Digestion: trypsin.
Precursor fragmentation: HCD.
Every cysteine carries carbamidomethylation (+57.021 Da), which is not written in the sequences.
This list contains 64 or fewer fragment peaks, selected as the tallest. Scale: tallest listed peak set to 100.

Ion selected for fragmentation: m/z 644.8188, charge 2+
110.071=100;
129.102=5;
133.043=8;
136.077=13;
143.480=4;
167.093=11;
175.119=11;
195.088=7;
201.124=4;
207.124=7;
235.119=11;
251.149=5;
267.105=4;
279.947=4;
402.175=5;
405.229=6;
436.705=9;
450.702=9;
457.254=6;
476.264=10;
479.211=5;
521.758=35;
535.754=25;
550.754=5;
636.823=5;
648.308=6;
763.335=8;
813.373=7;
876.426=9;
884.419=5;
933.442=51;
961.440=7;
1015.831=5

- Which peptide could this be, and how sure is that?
  1. LGPHAGDVEGHLS - 0.99

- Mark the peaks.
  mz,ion
813.373,y8
884.419,y9
405.229,b4
476.264,b5
648.308,b7
876.426,b9
933.442,b10
535.754,b11++
201.124,y2-H2O
550.754,y11-H2O++
167.093,int(GH-CO)
195.088,int(GH)
207.124,int(PH-CO)
235.119,int(PH)
251.149,int(HL)
110.071,immonium H

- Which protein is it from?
  Apolipoprotein A-IV (APOA4, P06727), residues 329 to 341.

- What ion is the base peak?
  m/z: 110.071 | Ion: immonium H | Description: the immonium ion of histidine

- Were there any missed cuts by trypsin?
  Zero.

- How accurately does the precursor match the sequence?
  Theory gives m/z 644.8177; the error is then +1.8 ppm.